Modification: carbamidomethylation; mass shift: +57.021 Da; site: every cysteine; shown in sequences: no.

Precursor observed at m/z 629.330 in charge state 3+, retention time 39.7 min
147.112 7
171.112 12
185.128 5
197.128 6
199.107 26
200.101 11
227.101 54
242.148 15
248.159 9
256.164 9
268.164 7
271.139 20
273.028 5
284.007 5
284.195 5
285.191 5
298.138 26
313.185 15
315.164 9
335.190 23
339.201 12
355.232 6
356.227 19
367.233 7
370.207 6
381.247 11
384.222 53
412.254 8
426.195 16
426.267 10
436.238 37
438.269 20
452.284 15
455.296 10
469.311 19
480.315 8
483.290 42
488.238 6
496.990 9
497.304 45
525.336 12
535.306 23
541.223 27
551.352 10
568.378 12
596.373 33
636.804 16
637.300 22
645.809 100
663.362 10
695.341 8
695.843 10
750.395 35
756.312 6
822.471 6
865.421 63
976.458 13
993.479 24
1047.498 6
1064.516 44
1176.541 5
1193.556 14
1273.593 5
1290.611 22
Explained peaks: 147.112 y1 +K | 248.159 y2 +T | 335.190 y3 +S | 436.238 y4 +T | 535.306 y5 +V | 663.362 y6 +Q | 750.395 y7 +S | 865.421 y8 +D | 993.479 y9 +Q | 1064.516 y10 +A | 1193.556 y11 +E | 1290.611 y12 +P | 645.809 y12^2+ | 695.341 y13^2+ +V | 171.112 b2 +LG | 242.148 b3 +A | 313.185 b4 +A | 384.222 b5 +A | 497.304 b6 +L | 596.373 b7 +V | 822.471 b9 +PE | 976.458 y9-17 | 488.238 y9-18^2+ | 1047.498 y10-17 | 1176.541 y11-17 | 1273.593 y12-17 | 636.804 y12-18^2+ | 637.300 y12-17^2+ | 285.191 a4 | 356.227 a5 | 469.311 a6 | 568.378 a7 | 185.128 internal-AL | 197.128 internal-VP | 199.107 internal-PE-28 | 200.101 internal-AQ | 227.101 internal-PE | 256.164 internal-AAL | 271.139 internal-GAAA | 284.195 internal-ALV | 298.138 internal-PEA | 315.164 internal-SQV | 355.232 internal-AALV | 381.247 internal-ALVP | 426.195 internal-PEAQ | 541.223 internal-PEAQD | 695.843 y13^2+ 13C
Best match: LGAAALVPEAQDSQVTSTK
Confidence: very high, 99%
Mods: none
Monoisotopic mass: 1884.9793 Da
Explained intensity: 83%
Organism: Homo sapiens

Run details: Sampled organism(s): Homo sapiens. Enzyme: trypsin. The technique used to fragment the peptides was HCD.